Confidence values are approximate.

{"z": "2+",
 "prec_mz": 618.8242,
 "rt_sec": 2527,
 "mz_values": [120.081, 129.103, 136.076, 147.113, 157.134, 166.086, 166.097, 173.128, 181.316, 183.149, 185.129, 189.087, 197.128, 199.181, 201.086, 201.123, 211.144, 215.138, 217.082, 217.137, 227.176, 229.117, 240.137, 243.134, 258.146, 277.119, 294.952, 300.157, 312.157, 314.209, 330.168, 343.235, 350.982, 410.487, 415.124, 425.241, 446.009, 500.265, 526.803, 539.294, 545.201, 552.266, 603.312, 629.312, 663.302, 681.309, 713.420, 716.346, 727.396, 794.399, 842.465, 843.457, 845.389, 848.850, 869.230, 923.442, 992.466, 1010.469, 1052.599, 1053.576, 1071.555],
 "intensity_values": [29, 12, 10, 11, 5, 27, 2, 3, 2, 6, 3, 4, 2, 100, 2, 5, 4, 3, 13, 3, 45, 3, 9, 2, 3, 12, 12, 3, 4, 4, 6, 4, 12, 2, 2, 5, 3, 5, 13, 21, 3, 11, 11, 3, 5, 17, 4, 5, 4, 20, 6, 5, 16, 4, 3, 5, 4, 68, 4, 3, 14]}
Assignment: ILSEIEKEEF - 0.99
Elemental formula: C56H89N11O20
Theoretical neutral mass: 1235.6285 Da
Precursor mass error: +4.3 ppm
Bonds covered: 6 of 9
Protein: Leucine-rich repeat- and IQ domain-containing protein 1 (LRRIQ1, Q96JM4)
Position in protein: 113-122
Species: Homo sapiens
Residues the ladder does not order: K7-E9
Assignments: y1 166.086, y4 552.266, y5 681.309, y6 794.399, y7 923.442, y8 1010.469, b2 227.176, b3 314.209, b9 1071.555, y2-18 277.119, y5-18 663.302, y8-18 992.466, b4-18 425.241, a2 199.181, internal LS-28 173.128, internal SE-28 189.087, internal LS 201.123, internal EI-28 215.138, internal SE 217.082, internal EK-18 240.137, internal EI 243.134, internal EK 258.146, internal LSE-18 312.157, internal LSE 330.168, immonium F 120.081

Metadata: The sample comes from Homo sapiens. Fragmentation = HCD.